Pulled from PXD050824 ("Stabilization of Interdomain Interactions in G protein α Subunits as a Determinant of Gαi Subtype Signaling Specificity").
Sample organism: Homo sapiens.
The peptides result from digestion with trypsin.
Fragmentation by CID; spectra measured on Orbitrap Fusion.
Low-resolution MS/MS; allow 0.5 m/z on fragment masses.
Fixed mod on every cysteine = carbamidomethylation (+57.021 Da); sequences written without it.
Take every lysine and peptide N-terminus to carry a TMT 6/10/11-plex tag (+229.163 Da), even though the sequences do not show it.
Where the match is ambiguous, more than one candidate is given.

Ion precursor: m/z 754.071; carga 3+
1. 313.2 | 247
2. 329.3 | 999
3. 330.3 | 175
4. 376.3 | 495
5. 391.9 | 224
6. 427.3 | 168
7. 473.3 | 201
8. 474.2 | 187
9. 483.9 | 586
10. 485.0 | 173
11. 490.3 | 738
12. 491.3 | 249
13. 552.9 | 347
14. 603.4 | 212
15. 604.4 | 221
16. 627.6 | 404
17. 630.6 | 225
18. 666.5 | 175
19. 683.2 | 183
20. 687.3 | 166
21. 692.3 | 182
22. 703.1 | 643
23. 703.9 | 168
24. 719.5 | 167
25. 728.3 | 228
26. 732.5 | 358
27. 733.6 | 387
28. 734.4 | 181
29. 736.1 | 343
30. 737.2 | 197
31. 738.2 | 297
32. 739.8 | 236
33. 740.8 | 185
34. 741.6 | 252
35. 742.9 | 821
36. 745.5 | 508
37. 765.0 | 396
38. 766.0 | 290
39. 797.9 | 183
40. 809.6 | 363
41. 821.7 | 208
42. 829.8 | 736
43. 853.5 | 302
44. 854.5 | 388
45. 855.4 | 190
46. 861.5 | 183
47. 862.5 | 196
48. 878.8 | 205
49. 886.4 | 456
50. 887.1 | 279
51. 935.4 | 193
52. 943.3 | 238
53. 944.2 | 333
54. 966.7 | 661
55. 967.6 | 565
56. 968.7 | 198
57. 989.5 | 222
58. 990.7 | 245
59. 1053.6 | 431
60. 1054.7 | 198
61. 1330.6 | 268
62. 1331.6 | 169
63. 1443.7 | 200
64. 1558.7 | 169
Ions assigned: 376.3: y1, 490.3: y2, 603.4: y3, 732.5: y4, 861.5: y5, 989.5: y6, 604.4: y8²⁺, 739.8: y11²⁺, 966.7: y16²⁺, 329.3: b1, 391.9: b6²⁺, 853.5: b7, 427.3: b7²⁺, 483.9: b8²⁺, 1053.6: b9, 765.0: b13²⁺, 829.8: b14²⁺, 886.4: b15²⁺, 943.3: b16²⁺, 473.3: y2-NH3, 627.6: b11-H2O²⁺, 491.3: y2 M+1, 1054.7: b9 M+1
Candidates, best first: {"VPGNNAAISSMQEELNK": 0.99}
Modifications: only the fixed ones
Molecular formula: C90[13C]8H164N24[15N]2O32S
Monoisotopic mass: 2259.1935 Da
Explained intensity: 45%
Backbone bonds with an ion: 11 of 16
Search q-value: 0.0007
Organism: Homo sapiens